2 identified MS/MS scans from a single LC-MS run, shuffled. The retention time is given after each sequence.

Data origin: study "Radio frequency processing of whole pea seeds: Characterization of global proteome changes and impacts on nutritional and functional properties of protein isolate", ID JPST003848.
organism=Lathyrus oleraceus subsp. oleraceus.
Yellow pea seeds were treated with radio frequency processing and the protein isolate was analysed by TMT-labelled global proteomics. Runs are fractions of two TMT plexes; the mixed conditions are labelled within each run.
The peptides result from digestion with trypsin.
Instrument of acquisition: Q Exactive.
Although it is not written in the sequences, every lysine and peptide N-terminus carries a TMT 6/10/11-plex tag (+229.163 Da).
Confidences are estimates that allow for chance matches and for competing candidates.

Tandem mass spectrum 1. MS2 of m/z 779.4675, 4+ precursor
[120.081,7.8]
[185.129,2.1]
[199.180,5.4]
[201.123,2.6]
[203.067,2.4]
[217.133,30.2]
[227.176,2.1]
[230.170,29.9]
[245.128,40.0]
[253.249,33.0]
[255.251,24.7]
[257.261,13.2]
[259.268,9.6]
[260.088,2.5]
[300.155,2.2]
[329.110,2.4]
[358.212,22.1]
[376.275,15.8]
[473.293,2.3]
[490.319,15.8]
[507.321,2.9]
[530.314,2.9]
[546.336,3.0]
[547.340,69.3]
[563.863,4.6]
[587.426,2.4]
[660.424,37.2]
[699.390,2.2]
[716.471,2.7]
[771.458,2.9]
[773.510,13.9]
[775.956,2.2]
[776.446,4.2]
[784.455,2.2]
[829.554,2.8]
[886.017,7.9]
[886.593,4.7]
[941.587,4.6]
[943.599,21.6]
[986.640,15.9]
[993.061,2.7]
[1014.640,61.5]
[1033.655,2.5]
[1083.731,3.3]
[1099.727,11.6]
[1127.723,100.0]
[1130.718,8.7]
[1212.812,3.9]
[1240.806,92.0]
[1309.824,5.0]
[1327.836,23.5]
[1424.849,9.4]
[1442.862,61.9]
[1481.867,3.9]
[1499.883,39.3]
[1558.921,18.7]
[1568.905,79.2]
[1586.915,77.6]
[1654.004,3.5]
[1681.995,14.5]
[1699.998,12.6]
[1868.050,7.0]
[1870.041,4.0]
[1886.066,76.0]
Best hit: KELNALLSDGSLADVPFLILGNK - confident
Peak annotations: 120.081 [imm F], 185.129 [internal AL], 199.180 [internal LL-CO], 201.123 [internal LS], 203.067 [internal SD], 217.133 [internal PF-CO], 227.176 [internal LL], 230.170 [tag ion], 245.128 [internal PF], 260.088 [internal SDG], 300.155 [internal LAD], 358.212 [internal PFL], 376.275 [y1], 473.293 [y2-NH3], 490.319 [y2], 530.314 [y3-NH3], 547.340 [y3], 587.426 [b1], 660.424 [y4], 716.471 [b2], 773.510 [y5], 829.554 [b3], 886.017 [b13++], 886.593 [y6], 943.599 [b4], 986.640 [a5], 993.061 [b15++], 1014.640 [b5], 1033.655 [y7], 1099.727 [a6], 1127.723 [b6], 1130.718 [y8], 1212.812 [a7], 1240.806 [b7], 1309.824 [b8-H2O], 1327.836 [b8], 1424.849 [b9-H2O], 1442.862 [b9], 1481.867 [b10-H2O], 1499.883 [b10], 1558.921 [a11], 1568.905 [b11-H2O], 1586.915 [b11], 1681.995 [b12-H2O], 1699.998 [b12], 1868.050 [b14-H2O], 1886.066 [b14]
Retention time: 98.2 min

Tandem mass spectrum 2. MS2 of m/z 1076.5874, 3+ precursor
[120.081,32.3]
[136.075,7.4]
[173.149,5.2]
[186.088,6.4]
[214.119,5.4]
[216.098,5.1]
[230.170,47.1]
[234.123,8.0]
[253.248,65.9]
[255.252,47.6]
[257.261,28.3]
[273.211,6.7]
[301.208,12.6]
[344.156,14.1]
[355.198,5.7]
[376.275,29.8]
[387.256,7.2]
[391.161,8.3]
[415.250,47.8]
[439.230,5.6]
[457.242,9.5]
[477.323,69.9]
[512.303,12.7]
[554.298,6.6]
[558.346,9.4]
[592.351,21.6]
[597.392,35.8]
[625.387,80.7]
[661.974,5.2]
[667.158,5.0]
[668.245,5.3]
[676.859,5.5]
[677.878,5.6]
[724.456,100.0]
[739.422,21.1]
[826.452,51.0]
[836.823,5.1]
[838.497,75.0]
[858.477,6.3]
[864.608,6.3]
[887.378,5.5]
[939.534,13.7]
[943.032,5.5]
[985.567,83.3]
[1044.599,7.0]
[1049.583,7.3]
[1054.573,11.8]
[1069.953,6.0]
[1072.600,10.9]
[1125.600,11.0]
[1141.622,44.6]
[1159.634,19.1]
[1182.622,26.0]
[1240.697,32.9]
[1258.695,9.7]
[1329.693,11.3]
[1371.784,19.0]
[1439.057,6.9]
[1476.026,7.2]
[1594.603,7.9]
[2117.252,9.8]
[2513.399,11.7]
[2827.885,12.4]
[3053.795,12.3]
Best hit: ANPIVNFSSVIGTNALAFGADISFDTK - confident
Peak annotations: 120.081 [imm F], 186.088 [internal NA], 214.119 [internal VN], 216.098 [internal TN], 230.170 [tag ion], 273.211 [a1], 301.208 [b1], 344.156 [internal GTNA], 376.275 [y1], 387.256 [a2], 391.161 [internal FGAD], 415.250 [b2], 477.323 [y2], 512.303 [b3], 554.298 [y8-H2O++], 592.351 [y3], 597.392 [a4], 625.387 [b4], 724.456 [b5], 739.422 [y4], 826.452 [y5], 838.497 [b6], 939.534 [y6], 985.567 [b7], 1044.599 [a8], 1072.600 [b8], 1125.600 [y8], 1141.622 [b9-H2O], 1159.634 [b9], 1182.622 [y9], 1240.697 [b10-H2O], 1258.695 [b10], 1329.693 [y10], 1371.784 [b11]
Retention time: 101.5 min